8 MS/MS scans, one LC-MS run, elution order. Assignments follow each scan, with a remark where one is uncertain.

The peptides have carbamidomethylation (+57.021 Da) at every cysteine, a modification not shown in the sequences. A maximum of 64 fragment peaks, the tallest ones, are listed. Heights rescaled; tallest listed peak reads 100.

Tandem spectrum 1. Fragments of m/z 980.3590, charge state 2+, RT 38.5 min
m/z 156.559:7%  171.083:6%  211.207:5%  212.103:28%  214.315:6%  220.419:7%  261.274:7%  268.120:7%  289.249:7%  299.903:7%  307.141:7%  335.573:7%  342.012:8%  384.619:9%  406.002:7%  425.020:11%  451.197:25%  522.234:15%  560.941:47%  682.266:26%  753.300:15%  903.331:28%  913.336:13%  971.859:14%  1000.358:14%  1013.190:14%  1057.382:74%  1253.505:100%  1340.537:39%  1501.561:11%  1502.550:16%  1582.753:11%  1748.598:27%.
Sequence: PN(deam)CSCSPVGSCACAGSCK
Match probability: 0.98
Chemical formula: C72H118N24O30S5
Mass error: -0.8 ppm
Assignments:
* 307.141 = y2
* 451.197 = y4
* 522.234 = y5
* 682.266 = y6
* 753.300 = y7
* 913.336 = y8
* 1000.358 = y9
* 1057.382 = y10
* 1253.505 = y12
* 1340.537 = y13
* 903.331 = b8

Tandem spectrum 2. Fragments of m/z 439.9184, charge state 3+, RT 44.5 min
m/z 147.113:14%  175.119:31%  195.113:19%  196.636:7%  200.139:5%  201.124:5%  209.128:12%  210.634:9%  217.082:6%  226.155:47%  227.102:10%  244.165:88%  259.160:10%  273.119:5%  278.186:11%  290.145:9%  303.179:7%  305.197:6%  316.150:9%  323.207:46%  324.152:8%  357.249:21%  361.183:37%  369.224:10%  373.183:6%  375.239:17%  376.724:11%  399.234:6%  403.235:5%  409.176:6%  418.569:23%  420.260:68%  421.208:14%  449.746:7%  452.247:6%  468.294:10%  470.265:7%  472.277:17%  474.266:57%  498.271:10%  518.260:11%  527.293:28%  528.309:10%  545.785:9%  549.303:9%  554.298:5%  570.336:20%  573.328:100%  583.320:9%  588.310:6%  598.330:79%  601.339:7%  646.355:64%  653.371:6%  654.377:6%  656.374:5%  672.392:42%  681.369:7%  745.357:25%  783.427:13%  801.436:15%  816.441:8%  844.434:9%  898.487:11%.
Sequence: KPPPPEVTDLPK
Match probability: 0.99
Chemical formula: C61H100N14O18
Mass error: -0.5 ppm
Assignments:
* 147.113 = y1
* 244.165 = y2
* 357.249 = y3
* 472.277 = y4
* 573.328 = y5
* 672.392 = y6
* 801.436 = y7
* 898.487 = y8
* 449.746 = y8 2+
* 498.271 = y9 2+
* 226.155 = b2
* 323.207 = b3
* 420.260 = b4
* 210.634 = b4 2+
* 259.160 = b5 2+
* 646.355 = b6
* 654.377 = y6-H2O
* 783.427 = y7-H2O
* 209.128 = b2-NH3
* 305.197 = b3-H2O
* 403.235 = b4-NH3
* 195.113 = internal-PP
* 201.124 = internal-VT
* 217.082 = internal-TD
* 227.102 = internal-PE
* 316.150 = internal-VTD
* 324.152 = internal-PPE
* 421.208 = internal-PPPE
* 518.260 = internal-PPPPE

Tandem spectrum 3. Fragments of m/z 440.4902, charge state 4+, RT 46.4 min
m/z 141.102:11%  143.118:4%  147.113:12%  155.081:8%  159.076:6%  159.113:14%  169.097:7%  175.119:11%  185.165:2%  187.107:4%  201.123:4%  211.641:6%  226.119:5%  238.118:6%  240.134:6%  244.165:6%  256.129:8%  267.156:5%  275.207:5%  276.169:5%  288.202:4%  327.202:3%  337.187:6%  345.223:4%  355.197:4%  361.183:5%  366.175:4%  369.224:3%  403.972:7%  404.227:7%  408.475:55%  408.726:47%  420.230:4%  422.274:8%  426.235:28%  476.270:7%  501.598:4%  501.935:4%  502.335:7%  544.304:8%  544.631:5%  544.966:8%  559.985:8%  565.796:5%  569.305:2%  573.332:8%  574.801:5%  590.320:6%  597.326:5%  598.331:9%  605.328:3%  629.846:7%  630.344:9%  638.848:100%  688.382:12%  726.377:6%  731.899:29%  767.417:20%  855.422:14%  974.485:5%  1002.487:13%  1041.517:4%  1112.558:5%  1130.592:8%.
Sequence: AGPASVPLRTEEEFKK
Match probability: 0.99
Chemical formula: C78H127N21O25
Mass error: +0.3 ppm
Assignments:
* 147.113 = y1
* 275.207 = y2
* 422.274 = y3
* 211.641 = y3 2+
* 590.320 = y9 2+
* 638.848 = y10 2+
* 426.235 = y10 3+
* 688.382 = y11 2+
* 731.899 = y12 2+
* 767.417 = y13 2+
* 408.475 = y14 4+
* 226.119 = b3
* 267.156 = y4-H2O 2+
* 629.846 = y10-H2O 2+
* 366.175 = b5-H2O
* 141.102 = internal-PA-CO
* 155.081 = internal-GP
* 159.076 = internal-AS
* 159.113 = internal-SV-CO
* 169.097 = internal-PA
* 187.107 = internal-SV
* 238.118 = internal-PAS-H2O
* 256.129 = internal-PAS
* 276.169 = internal-FK
* 355.197 = internal-PASV
* 726.377 = internal-PLRTEE
* 408.726 = y14 4+ M+1
* 630.344 = y10-H2O 2+ M+1

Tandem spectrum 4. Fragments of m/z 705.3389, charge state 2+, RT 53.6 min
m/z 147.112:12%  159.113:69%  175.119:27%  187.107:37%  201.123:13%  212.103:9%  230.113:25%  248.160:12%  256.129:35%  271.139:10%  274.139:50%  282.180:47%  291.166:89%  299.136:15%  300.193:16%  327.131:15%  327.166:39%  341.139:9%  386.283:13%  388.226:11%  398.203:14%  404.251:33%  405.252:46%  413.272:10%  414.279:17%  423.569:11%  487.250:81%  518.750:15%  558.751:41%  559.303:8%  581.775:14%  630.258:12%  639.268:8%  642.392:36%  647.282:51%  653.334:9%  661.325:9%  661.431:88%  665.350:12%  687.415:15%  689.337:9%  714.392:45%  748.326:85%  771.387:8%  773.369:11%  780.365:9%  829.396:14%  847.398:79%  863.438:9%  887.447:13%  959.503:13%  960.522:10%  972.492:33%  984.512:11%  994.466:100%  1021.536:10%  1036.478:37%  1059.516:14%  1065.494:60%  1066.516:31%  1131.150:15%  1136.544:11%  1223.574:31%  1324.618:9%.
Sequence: SVSAAFVTCPNEK
Match probability: 0.99
Chemical formula: C60H96N16O21S
Mass error: -1.7 ppm
Assignments:
* 147.112 = y1
* 487.250 = y4
* 647.282 = y5
* 748.326 = y6
* 847.398 = y7
* 994.466 = y8
* 1065.494 = y9
* 1136.544 = y10
* 1223.574 = y11
* 187.107 = b2
* 274.139 = b3
* 630.258 = y5-NH3
* 829.396 = y7-H2O
* 256.129 = b3-H2O
* 327.166 = b4-H2O
* 398.203 = b5-H2O
* 159.113 = a2
* 201.123 = internal-VT
* 212.103 = internal-PN
* 230.113 = internal-SAA

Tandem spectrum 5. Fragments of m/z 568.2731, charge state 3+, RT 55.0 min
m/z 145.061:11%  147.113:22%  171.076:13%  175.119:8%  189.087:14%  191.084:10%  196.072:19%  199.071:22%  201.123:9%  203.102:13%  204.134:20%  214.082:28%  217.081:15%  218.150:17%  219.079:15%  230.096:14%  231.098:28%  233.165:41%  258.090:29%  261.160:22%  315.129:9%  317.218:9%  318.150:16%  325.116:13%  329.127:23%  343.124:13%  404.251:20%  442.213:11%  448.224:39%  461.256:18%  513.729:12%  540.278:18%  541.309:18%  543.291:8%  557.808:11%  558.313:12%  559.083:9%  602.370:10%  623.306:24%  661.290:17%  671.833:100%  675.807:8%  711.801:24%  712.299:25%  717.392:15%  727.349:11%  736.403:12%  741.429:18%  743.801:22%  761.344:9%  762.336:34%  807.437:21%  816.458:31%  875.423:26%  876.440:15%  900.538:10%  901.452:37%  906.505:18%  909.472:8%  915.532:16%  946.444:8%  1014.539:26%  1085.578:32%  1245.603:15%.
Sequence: GSSEPCALCSLHSIGK
Match probability: 0.90
Chemical formula: C69H115N21O25S2
Mass error: +9.4 ppm
Assignments:
* 147.113 = y1
* 204.134 = y2
* 317.218 = y3
* 404.251 = y4
* 541.309 = y5
* 741.429 = y7
* 901.452 = y8
* 1014.539 = y9
* 1085.578 = y10
* 543.291 = y10 2+
* 1245.603 = y11
* 623.306 = y11 2+
* 671.833 = y12 2+
* 145.061 = b2
* 727.349 = y13-H2O 2+
* 214.082 = b3-H2O
* 343.124 = b4-H2O
* 329.127 = internal-PCA
* 442.213 = internal-PCAL

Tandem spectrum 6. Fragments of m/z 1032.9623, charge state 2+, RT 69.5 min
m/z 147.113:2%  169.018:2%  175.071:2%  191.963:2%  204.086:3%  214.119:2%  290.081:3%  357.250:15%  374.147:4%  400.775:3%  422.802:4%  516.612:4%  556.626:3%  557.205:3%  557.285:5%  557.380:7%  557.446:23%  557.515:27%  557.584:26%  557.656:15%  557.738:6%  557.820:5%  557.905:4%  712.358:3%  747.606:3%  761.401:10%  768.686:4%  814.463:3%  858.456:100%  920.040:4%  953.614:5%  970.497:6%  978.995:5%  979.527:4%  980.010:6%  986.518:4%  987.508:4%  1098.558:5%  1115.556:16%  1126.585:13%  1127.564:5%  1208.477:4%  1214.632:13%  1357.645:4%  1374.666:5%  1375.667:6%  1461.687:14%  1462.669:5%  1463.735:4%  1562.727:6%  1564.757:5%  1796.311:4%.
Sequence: VNCETSCVQ(deam)QPPCFPLK
Match probability: 0.70
Next best: VNCETSCVQQ(deam)PPCFPLK (0.30)
Too few site-determining ions to place the modification firmly.
Assignments under the best match:
* 147.113 = y1
* 357.250 = y3
* 761.401 = y6
* 858.456 = y7
* 986.518 = y8
* 1115.556 = y9
* 1214.632 = y10
* 1374.666 = y11
* 1461.687 = y12
* 1562.727 = y13
* 214.119 = b2
* 374.147 = b3
* 1357.645 = y11-NH3
* 290.081 = internal-CE
* 1375.667 = y11 M+1

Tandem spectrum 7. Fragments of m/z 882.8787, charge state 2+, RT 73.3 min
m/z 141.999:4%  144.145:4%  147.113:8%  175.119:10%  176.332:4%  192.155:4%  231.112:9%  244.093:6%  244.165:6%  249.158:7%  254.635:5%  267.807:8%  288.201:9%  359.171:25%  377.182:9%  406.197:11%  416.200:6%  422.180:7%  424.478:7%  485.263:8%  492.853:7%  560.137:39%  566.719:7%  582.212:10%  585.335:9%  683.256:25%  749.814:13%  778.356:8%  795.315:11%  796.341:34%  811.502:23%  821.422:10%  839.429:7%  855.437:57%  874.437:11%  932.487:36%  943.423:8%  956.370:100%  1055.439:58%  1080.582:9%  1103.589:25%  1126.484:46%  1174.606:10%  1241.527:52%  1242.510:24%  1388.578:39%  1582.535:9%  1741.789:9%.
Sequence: FTQFDAVCLTCCSR
Match probability: 0.99
Chemical formula: C73H113N21O24S3
Mass error: -0.1 ppm
Assignments:
* 175.119 = y1
* 422.180 = y3
* 582.212 = y4
* 683.256 = y5
* 796.341 = y6
* 956.370 = y7
* 1055.439 = y8
* 1126.484 = y9
* 1388.578 = y11
* 377.182 = b3
* 749.814 = y12-H2O 2+
* 231.112 = b2-H2O
* 359.171 = b3-H2O

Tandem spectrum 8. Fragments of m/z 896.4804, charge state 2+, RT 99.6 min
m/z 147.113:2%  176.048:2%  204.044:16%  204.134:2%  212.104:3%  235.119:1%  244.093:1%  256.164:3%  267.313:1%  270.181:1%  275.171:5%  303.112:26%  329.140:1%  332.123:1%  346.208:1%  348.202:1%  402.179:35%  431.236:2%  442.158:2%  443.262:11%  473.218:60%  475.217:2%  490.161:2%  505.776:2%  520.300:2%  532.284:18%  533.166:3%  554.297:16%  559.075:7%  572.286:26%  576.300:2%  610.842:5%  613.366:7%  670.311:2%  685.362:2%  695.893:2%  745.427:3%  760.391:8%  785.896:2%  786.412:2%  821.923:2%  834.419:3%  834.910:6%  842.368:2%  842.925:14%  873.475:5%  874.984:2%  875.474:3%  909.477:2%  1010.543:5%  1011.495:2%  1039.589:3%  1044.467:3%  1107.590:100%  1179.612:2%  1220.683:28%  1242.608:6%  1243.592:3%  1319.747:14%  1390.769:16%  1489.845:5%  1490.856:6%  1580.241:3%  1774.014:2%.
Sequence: (carb)-CVVAVLPHILDTGAAGR
Match probability: 0.99
Chemical formula: C77H130N24O23S
Mass error: +0.1 ppm
Assignments:
* 431.236 = y5
* 532.284 = y6
* 760.391 = y8
* 873.475 = y9
* 1010.543 = y10
* 505.776 = y10 2+
* 1107.590 = y11
* 554.297 = y11 2+
* 1220.683 = y12
* 610.842 = y12 2+
* 1319.747 = y13
* 1390.769 = y14
* 695.893 = y14 2+
* 1489.845 = y15
* 745.427 = y15 2+
* 204.044 = b1
* 303.112 = b2
* 402.179 = b3
* 473.218 = b4
* 572.286 = b5
* 685.362 = b6
* 176.048 = a1
* 235.119 = internal-PH
* 270.181 = internal-VVA
* 348.202 = internal-LPH
* 1490.856 = y15 M+1

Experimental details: Sample species: Homo sapiens. How were the ions fragmented? By HCD.